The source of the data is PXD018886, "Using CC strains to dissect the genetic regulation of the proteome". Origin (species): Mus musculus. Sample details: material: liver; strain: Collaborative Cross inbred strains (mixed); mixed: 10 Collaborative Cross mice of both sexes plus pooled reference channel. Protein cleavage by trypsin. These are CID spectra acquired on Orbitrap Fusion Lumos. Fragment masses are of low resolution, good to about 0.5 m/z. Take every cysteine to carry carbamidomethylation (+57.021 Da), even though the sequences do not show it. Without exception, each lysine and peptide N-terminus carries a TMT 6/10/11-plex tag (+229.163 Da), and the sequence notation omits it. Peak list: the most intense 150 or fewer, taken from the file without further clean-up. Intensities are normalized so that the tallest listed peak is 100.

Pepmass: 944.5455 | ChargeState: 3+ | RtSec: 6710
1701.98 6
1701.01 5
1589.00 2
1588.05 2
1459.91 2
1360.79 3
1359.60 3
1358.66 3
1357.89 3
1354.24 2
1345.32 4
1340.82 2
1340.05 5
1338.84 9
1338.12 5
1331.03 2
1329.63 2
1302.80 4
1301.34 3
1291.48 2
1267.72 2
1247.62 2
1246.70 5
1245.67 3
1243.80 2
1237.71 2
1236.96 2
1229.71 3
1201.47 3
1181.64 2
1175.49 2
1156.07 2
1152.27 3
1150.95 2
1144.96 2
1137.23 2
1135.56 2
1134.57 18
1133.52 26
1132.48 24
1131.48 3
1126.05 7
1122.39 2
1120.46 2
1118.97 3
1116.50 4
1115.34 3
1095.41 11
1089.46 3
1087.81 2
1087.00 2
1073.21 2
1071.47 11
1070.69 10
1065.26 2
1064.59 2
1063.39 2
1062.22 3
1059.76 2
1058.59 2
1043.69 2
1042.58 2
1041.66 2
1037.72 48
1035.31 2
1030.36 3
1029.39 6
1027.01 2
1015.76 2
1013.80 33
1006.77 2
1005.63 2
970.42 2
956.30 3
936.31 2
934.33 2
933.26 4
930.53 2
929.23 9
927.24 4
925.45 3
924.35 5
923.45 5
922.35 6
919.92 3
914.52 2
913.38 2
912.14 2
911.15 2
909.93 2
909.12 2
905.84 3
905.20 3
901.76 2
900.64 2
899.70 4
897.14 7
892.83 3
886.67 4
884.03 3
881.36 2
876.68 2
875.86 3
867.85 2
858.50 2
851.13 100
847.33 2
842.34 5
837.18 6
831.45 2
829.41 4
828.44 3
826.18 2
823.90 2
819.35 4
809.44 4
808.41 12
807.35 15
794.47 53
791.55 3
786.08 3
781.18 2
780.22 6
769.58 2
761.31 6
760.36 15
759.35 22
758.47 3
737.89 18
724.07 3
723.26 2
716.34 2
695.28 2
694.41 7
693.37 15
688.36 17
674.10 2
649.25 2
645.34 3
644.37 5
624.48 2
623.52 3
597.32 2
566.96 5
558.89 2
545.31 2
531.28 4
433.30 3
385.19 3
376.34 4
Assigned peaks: 1132.48 is y8, 759.35 is b5, 737.89 is b9^2, 688.36 is b8^2, 693.37 is y4, 807.35 is y5, 694.41 is y4 isotope, 922.35 is y6, 644.37 is b4, 376.34 is y1, 1116.50 is b6, 531.28 is b3, 433.30 is y2, 858.50 is y13^2
Shortlist:
1. MGLIN[+0.9840]KEEVLLPLDNPYGK (confidence 0.90)
2. MGLINKEEVLLPLDN[+0.9840]PYGK (confidence 0.05)
PTMs: deamidation on N5
Calculated monoisotopic mass: 2830.6123 Da
Matched intensity: 17%
Cleavages seen: 12 of 18
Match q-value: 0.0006
From protein: Uricase (Uox, P25688)
Location: 272-290
Taxon: Mus musculus
Precursor neutral mass: 2830.615 Da
Residues the ladder does not order: M1-L3, P12-L13, P16-Y17